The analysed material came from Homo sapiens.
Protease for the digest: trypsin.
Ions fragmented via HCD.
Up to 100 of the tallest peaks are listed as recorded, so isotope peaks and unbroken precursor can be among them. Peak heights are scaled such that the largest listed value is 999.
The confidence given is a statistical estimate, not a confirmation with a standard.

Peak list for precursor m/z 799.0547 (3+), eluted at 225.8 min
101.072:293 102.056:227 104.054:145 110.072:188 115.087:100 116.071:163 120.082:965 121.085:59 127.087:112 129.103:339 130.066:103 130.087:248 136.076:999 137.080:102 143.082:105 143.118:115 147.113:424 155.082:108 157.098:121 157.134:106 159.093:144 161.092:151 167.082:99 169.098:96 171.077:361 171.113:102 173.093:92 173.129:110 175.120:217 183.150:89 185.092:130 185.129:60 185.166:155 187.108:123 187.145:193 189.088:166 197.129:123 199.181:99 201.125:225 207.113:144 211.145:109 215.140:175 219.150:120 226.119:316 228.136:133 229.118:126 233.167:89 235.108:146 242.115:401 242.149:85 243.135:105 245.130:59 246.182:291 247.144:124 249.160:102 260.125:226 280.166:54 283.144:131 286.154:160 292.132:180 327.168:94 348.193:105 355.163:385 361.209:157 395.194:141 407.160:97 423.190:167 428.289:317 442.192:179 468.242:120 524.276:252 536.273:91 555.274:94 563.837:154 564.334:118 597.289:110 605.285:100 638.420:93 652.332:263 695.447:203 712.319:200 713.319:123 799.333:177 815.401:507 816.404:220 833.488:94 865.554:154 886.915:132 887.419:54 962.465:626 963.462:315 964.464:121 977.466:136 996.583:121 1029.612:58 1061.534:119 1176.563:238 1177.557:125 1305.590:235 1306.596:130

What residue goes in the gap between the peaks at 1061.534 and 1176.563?
The peaks are 115.029 apart, matching aspartate (D) with residue mass 115.027.

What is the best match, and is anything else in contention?
- STAYLSPQELEDVFYQYDVK	confident

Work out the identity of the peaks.
101.07 Imm-Q, 102.06 Imm-E, 120.08 Imm-F, 121.09 Imm-F isotope, 129.10 y1-H2O+, 130.09 y1-NH3+, 136.08 Imm-Y, 137.08 Imm-Y isotope, 147.11 y1+, 155.08 internal-TA-H2O, 157.10 internal-SP-CO, 161.09 a2+, 167.08 internal-SP-H2O, 171.08 b2-H2O+, 173.09 internal-TA, 173.13 internal-LS-CO, 185.09 internal-SP, 189.09 b2+, 201.13 internal-LS, 207.11 internal-AY-CO, 215.14 internal-EL-CO, 219.15 internal-VF-CO, 226.12 internal-PQ, 235.11 internal-AY, 242.12 b3-H2O+, 243.14 internal-EL, 246.18 y2+, 247.14 internal-VF, 260.13 b3+, 292.13 internal-YQ, 348.19 internal-AYL, 355.16 internal-PQE, 361.21 y3+, 395.19 a4+, 407.16 internal-QYD, 423.19 b4+, 442.19 internal-SPQE, 524.28 y4+, 536.27 b5+, 597.29 internal-PQELE, 652.33 y5+, 712.32 internal-PQELED, 713.32 internal-PQELED isotope, 815.40 y6+, 816.40 y6+ isotope, 886.92 y14++, 887.42 y14++ isotope, 962.47 y7+, 963.46 y7+ isotope, 964.46 y7+ 2nd isotope, 977.47 b9+, 1061.53 y8+, 1176.56 y9+, 1177.56 y9+ isotope, 1305.59 y10+, 1306.60 y10+ isotope

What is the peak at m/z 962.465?
That peak, m/z 962.465, is y7+: the last 7 residues (FYQYDVK), charge 1+.

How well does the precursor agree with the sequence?
Calculated m/z: 799.0495; error: +6.5 ppm.